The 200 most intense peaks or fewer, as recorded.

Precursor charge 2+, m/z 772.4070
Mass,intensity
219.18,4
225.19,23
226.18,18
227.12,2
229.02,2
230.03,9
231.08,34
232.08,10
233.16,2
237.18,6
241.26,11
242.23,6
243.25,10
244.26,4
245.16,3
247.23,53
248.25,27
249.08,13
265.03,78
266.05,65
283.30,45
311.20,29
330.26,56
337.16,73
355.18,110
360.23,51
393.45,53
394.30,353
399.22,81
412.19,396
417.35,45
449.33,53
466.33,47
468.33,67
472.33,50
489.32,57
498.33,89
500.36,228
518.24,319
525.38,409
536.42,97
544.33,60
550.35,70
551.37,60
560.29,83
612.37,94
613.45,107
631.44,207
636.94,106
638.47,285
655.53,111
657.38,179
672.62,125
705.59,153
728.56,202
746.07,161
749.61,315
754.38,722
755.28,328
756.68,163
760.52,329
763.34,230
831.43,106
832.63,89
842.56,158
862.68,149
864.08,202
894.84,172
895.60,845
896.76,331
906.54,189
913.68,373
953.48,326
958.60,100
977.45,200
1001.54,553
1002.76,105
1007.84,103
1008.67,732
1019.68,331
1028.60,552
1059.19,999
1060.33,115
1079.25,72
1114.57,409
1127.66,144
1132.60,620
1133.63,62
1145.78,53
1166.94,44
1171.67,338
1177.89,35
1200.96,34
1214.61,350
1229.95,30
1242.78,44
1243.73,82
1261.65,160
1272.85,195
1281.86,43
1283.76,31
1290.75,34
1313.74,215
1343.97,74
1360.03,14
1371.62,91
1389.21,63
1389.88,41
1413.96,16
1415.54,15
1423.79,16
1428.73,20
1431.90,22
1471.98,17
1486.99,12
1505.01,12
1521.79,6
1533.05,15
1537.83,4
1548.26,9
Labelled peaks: 283.30 is y2 | 355.18 is b4-H2O | 394.30 is y3-H2O | 412.19 is y3 | 518.24 is b5-H2O | 525.38 is y4 | 536.42 is b5 | 631.44 is b6-H2O | 636.94 is y10++ | 638.47 is y5 | 672.62 is y11++ | 763.34 is prec-H2O++ | 895.60 is y7 | 896.76 is y7 M+1 | 906.54 is b8 | 1001.54 is b9-H2O | 1008.67 is y8 | 1019.68 is b9 | 1114.57 is b10-H2O | 1132.60 is b10 | 1133.63 is b10 M+1 | 1171.67 is y9 | 1243.73 is b11-H2O | 1261.65 is b11 | 1272.85 is y10 | 1389.88 is b12
ID: EAATYIEQLIEQK[Label:13C(6)15N(2)]
Confidence: 99%
Modifications: a heavy SILAC label on K13
Chemical formula: C62[13C]6H110N14[15N]2O24
Mass error: -1.7 ppm
Matched intensity: 44%
Order not fixed by the main ion series: E1-A2, E7-Q8

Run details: Taxon: Staphylococcus aureus subsp. aureus str. Newman. Experimental condition: strain: Newman; material: cells; medium: chemically defined medium without methionine; treatment: methionine addition after methionine deprivation; dose: 10 mM methionine. Proteins were digested with trypsin. Low-resolution MS/MS; allow 0.5 m/z on fragment masses.